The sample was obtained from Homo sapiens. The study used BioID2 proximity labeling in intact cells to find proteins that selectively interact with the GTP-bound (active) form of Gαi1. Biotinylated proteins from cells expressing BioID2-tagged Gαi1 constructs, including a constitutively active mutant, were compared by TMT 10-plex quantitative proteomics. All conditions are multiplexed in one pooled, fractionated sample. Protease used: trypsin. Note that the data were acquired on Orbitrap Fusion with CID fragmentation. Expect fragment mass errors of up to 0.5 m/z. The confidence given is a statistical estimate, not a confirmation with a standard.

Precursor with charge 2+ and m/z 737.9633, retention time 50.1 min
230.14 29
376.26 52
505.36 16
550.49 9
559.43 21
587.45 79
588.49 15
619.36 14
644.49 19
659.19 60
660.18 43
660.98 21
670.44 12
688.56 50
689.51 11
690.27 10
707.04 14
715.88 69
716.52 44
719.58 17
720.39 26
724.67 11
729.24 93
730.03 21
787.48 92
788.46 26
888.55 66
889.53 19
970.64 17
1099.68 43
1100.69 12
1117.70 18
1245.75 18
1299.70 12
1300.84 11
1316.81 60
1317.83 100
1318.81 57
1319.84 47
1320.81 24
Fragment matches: 376.26 -> y(1) | 505.36 -> y(2) | 550.49 -> b(6)++ | 559.43 -> a(1) | 587.45 -> b(1) | 588.49 -> b(1) 13C | 619.36 -> y(3) | 670.44 -> b(2)-H2O | 688.56 -> b(2) | 689.51 -> b(2) 13C | 729.24 -> precursor-H2O++ | 787.48 -> y(5) | 788.46 -> y(5) 13C | 888.55 -> y(6) | 889.53 -> y(6) 13C | 970.64 -> b(5) | 1099.68 -> b(6) | 1100.69 -> b(6) 13C
Ranked matches:
1. [TMT6plex]-K[TMT6plex]TPANEK[TMT6plex], 99%
Modified residues: a TMT 6/10/11-plex tag on the N-terminus, a TMT 6/10/11-plex tag on K1 and a TMT 6/10/11-plex tag on K7
Molecular formula: C57[13C]12H118N13[15N]3O18
Explained intensity: 47%
Bond coverage: 5 of 6
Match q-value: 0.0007
From protein: Ribosomal L1 domain-containing protein 1 (RSL1D1, O76021)
Taxon: Homo sapiens
Order not fixed by the main ion series: P3-A4